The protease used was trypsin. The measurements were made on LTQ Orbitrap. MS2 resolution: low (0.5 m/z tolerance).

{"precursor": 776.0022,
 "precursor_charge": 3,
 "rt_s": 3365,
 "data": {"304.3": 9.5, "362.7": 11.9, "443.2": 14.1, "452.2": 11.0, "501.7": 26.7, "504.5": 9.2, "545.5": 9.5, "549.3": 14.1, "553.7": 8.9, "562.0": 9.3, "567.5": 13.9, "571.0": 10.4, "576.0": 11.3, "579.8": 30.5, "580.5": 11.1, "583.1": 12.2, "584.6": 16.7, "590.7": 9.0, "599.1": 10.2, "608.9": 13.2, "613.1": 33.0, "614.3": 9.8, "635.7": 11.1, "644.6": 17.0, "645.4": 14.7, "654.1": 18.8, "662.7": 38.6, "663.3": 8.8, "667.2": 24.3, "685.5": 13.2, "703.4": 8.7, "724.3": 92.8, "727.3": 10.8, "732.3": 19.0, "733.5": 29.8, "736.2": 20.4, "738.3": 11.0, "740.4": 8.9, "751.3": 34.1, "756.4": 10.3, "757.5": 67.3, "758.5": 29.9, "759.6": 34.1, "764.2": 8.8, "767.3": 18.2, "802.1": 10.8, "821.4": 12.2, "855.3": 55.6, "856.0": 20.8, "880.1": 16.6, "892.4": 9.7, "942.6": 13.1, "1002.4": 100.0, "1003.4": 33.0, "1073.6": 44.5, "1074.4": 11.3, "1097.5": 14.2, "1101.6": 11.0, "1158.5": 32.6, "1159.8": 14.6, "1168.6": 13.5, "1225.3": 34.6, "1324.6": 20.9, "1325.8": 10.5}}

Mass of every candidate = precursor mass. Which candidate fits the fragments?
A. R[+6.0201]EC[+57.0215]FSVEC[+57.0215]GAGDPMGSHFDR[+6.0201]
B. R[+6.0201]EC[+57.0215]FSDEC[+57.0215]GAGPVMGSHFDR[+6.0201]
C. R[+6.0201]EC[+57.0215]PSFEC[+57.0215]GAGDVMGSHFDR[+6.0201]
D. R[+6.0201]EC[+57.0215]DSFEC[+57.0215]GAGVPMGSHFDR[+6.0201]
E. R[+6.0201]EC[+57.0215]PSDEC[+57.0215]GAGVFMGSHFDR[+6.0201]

It is E, R[+6.0201]EC[+57.0215]PSDEC[+57.0215]GAGVFMGSHFDR[+6.0201]. Number of matched b and y ions: 13 for A, 14 for B, 13 for C, 16 for D and 26 for E.

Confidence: 99%
Annotation: 1002.4: y8, 724.3: y6, 855.3: y7, 1073.6: b19 2+, 662.7: b12 2+, 1225.3: b11, 751.3: b6, 613.1: b11 2+, 1003.4: y8 M+1, 1158.5: y10, 579.8: y10 2+, 501.7: y8 2+, 667.2: y5, 1324.6: b12, 736.2: b13 2+, 584.6: b10 2+, 1097.5: b9, 443.2: y3, 549.3: b4 or b9 2+, 1168.6: b10, 942.6: b17 2+, 821.4: b15-H2O 2+, 362.7: y6 2+, 1101.6: y9, 452.2: b3, 727.3: b13-H2O 2+, 802.1: b14 2+, 1325.8: b12 M+1